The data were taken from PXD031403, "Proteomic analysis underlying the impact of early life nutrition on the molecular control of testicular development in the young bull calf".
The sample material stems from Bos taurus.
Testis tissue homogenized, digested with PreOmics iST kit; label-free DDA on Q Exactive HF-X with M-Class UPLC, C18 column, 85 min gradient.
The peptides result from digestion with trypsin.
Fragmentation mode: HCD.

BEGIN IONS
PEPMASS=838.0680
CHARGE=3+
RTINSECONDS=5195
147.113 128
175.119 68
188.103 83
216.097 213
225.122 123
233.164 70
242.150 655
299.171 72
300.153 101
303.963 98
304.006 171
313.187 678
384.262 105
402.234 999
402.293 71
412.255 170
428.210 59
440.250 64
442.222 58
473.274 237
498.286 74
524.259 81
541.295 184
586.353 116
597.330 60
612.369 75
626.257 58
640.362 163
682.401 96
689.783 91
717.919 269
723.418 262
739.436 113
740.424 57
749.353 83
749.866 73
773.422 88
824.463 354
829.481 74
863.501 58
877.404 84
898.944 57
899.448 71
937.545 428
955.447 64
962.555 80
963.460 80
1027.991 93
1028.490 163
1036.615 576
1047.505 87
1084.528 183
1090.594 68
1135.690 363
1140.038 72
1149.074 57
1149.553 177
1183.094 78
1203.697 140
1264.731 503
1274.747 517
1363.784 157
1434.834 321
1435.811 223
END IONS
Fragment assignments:
- y1, 147.11
- a2, 188.10
- b2, 216.10
- y12 2+, 749.35
- y14 2+, 898.94
- y14 2+ isotope, 899.45
- y15 2+, 963.46
- y16 2+, 1027.99
- y16 2+ isotope, 1028.49
- y9, 1084.53
- y18-H2O 2+, 1140.04
- y18 2+, 1149.07
Possible identities:
#1 NTELEEWLRQEMEVQNQHAK (90%)
Modifications: none
Precursor mass error: +0.4 ppm
Explained intensity: 11%
Bond coverage: 7 of 19
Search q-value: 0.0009
Source protein: Nibrin (NBN, F6PSE2)
Location: 765-784
Taxon: Bos taurus
Likely co-fragmented peptide: LQAVEVVITHLAPGTK, charge 2, m/z 838.49; its peaks: b2 242.15, b3 313.19, y4 402.23, b4 412.26, y5 473.27, b5 541.30, y6 586.35, b6 640.36, y7 723.42, b7 739.44, y8 824.46, y9 937.55, y10 1036.62, b12 1274.75, y13 1363.78, y14 1434.83